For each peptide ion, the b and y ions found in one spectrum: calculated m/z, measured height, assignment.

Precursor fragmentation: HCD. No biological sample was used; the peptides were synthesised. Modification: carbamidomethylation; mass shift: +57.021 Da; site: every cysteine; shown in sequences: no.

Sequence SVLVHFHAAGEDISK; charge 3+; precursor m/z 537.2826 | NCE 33
147.113 : 3914 y1
187.108 : 8140 b2
234.145 : 5581 y2
300.192 : 2571 b3
347.229 : 3159 y3
399.260 : 149 b4
410.727 : 898 b7(2+)
446.245 : 566 b8(2+)
462.256 : 1079 y4
464.230 : 809 y9(2+)
510.275 : 370 b10(2+)
536.319 : 349 b5
537.764 : 3875 y10(2+)
591.298 : 484 y5
606.294 : 8848 y11(2+)
632.309 : 1646 b12(2+)
648.320 : 3064 y6
655.828 : 4395 y12(2+)
683.388 : 178 b6
712.370 : 10000 y13(2+)
719.357 : 3213 y7
732.367 : 163 b14(2+)
761.904 : 498 y14(2+)
790.394 : 3752 y8
820.446 : 320 b7
927.453 : 3696 y9
1074.521 : 2571 y10
1211.580 : 346 y11

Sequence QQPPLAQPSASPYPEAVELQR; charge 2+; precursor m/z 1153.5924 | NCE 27
175.119 : 150 y1
257.124 : 494 b2
303.178 : 146 y2
354.177 : 218 b3
416.262 : 148 y3
451.230 : 38 b4
545.304 : 314 y4
564.314 : 98 b5
601.314 : 82 y10(2+)
635.351 : 476 b6
644.373 : 119 y5
715.410 : 203 y6
763.410 : 1015 b7
772.391 : 144 y14(2+)
836.420 : 68 y15(2+)
844.452 : 32 y7
860.462 : 47 b8
941.505 : 623 y8
977.007 : 81 y18(2+)
1018.532 : 172 b10
1025.534 : 10000 y19(2+)
1089.563 : 37 y20(2+)
1104.568 : 67 y9
1105.564 : 161 b11
1201.621 : 832 y10
1202.616 : 508 b12
1288.653 : 562 y11
1359.690 : 105 y12
1365.680 : 43 b13
1446.722 : 105 y13
1543.775 : 2578 y14
1671.834 : 403 y15
1742.871 : 241 y16
1761.881 : 33 b17
1855.955 : 24 y17
1953.008 : 90 y18

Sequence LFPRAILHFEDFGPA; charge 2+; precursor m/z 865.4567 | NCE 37
187.108 : 8496 y2
244.129 : 2830 y3
261.160 : 875 b2
406.263 : 457 b7(2+)
474.793 : 4644 b8(2+)
514.314 : 1024 b4
548.327 : 1366 b9(2+)
585.351 : 916 b5
612.848 : 1434 b10(2+)
670.362 : 5625 b11(2+)
698.435 : 2294 b6
772.406 : 731 b13(2+)
811.519 : 10000 b7
948.578 : 4224 b8
1224.689 : 644 b10
1339.716 : 2522 b11
1543.806 : 1201 b13

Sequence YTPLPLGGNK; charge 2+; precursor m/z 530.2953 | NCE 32
147.113 : 158 y1
261.156 : 85 y2
265.118 : 1405 b2
293.171 : 1443 y6(2+)
318.177 : 123 y3
349.713 : 223 y7(2+)
362.171 : 26 b3
375.199 : 806 y4
398.240 : 1472 y8(2+)
448.764 : 271 y9(2+)
475.255 : 33 b4
488.283 : 339 y5
585.336 : 10000 y6
698.420 : 678 y7
795.472 : 5181 y8
896.520 : 171 y9

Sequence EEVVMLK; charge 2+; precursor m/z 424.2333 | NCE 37
147.113 : 9829 y1
245.657 : 94 y4(2+)
259.092 : 1467 b2
260.197 : 10000 y2
358.161 : 426 b3
391.237 : 7876 y3
490.306 : 4468 y4
589.374 : 1714 y5
718.417 : 142 y6

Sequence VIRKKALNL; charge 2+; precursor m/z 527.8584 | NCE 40
132.102 : 1859 y1
213.160 : 1553 b2
246.145 : 4204 y2
313.229 : 2018 b5(2+)
348.748 : 3359 b6(2+)
369.261 : 3577 b3
405.290 : 10000 b7(2+)
462.311 : 4924 b8(2+)
497.356 : 3120 b4
558.361 : 637 y5
625.451 : 7227 b5
686.456 : 671 y6
696.488 : 6880 b6
809.572 : 8940 b7
842.557 : 1418 y7
923.615 : 1201 b8
955.641 : 671 y8

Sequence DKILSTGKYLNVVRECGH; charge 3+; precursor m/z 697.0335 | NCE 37
156.077 : 10000 y1
187.068 : 231 y3(2+)
213.098 : 482 y2
244.129 : 1613 b2
357.213 : 1398 b3
658.273 : 453 y5
687.851 : 512 y11(2+)
716.362 : 490 y12(2+)
757.341 : 571 y6
766.886 : 320 y13(2+)
810.402 : 817 y14(2+)
856.409 : 524 y7
866.944 : 630 y15(2+)
970.452 : 911 y8
1083.536 : 852 y9